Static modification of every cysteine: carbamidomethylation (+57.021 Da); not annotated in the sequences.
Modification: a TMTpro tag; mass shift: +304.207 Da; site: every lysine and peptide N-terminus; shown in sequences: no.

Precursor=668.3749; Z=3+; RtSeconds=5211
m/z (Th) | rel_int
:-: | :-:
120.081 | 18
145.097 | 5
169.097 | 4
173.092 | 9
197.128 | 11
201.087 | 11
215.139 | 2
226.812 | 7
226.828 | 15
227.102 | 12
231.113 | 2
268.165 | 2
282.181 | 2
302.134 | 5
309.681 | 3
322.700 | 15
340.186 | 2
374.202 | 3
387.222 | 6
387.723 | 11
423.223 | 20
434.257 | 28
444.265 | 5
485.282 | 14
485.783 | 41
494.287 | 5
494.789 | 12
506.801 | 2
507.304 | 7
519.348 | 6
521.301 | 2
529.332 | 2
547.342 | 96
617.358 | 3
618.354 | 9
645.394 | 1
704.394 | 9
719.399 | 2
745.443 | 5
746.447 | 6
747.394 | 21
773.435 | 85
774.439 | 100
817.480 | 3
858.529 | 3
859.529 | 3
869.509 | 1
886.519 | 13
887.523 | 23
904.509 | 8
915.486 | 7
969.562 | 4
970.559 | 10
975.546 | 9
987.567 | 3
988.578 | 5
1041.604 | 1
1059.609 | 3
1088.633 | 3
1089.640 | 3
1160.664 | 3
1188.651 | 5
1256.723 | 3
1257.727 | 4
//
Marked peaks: 617.358 = y5 | 704.394 = y6 | 817.480 = y7 | 904.509 = y8 | 975.546 = y9 | 1088.633 = y10 | 1256.723 = y12 | 618.354 = b3 | 747.394 = b4 | 915.486 = b6 | 719.399 = a4 | 1089.640 = y10 13C | 1257.727 = y12 13C
Top hit: NQAEPAIASLSTLLDR
Probability correct: 90%
PTMs: only the fixed ones
Chemical formula: C80[13C]7H148N22[15N]2O29
Precursor mass error: +0.5 ppm
Matched intensity: 11%
Backbone bonds with an ion: 8 of 15
From protein: Uncharacterized protein (Bd3599, Q6MHF0)
Position in protein: 182-197
Neutral mass: 2002.103 Da

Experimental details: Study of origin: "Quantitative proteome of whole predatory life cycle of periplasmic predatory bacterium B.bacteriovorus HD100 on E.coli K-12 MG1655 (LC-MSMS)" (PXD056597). Sampled organism(s): Bdellovibrio bacteriovorus HD100. Experimental condition: strain: HD100 and K-12 MG1655; material: cell pellet; genotype: wild type; medium: Ca/HEPES buffer. Digestion was done with trypsin. Spectrometer: Orbitrap Fusion Lumos.